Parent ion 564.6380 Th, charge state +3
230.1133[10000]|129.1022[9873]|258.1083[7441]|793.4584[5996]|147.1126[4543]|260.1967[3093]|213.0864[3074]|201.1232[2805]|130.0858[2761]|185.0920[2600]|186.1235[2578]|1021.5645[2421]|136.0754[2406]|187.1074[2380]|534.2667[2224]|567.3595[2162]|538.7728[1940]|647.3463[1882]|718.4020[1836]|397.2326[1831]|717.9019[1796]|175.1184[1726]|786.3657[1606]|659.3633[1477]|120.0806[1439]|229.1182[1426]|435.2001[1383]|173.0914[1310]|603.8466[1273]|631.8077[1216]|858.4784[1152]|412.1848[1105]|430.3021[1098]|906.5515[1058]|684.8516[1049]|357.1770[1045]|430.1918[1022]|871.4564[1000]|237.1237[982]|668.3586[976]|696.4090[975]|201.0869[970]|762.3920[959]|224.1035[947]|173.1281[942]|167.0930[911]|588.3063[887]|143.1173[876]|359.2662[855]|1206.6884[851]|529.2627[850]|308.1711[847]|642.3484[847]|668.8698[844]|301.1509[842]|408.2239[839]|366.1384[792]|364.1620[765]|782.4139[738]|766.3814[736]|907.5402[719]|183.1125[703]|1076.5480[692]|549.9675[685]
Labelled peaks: 147.1126 [y1+ +K], 260.1967 [y2+ +L], 359.2662 [y3+ +V], 430.3021 [y4+ +A], 567.3595 [y5+ +H], 696.4090 [y6+ +E], 793.4584 [y7+ +P], 397.2326 [y7++], 906.5515 [y8+ +L], 1021.5645 [y9+ +D], 1206.6884 [y11+ +GK], 603.8466 [y11++], 668.3586 [y12++ +E], 717.9019 [y13++ +V], 782.4139 [y14++ +E], 258.1083 [b2+ +[Carbamidomethyl]-AE], 357.1770 [b3+ +V], 786.3657 [b7+], 631.8077 [b11++], 129.1022 [y1-H2O+], 130.0858 [y1-NH3+], 659.3633 [y12-H2O++], 230.1133 [a2+], 186.1235 [internal GK], 201.1232 [internal EV-CO], 229.1182 [internal EV], 301.1509 [internal GKD], 308.1711 [internal HAV], 364.1620 [internal PEH], 430.1918 [internal EGKD], 435.2001 [internal PEHA], 534.2667 [internal PEHAV], 718.4020 [y13++ M+1]
Hits:
  [Carbamidomethyl]-AEVEGKDLPEHAVLK (confidence 0.75)
  AE[Carbamidomethyl]VEGKDLPEHAVLK (confidence 0.15)
Too few site-determining ions to place the modification firmly.
Measured neutral mass: 1690.892 Da

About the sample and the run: The biological material was derived from Mus musculus. The proteins had been digested by trypsin. The fragmentation method was HCD, and the measurements were made on Q Exactive Plus.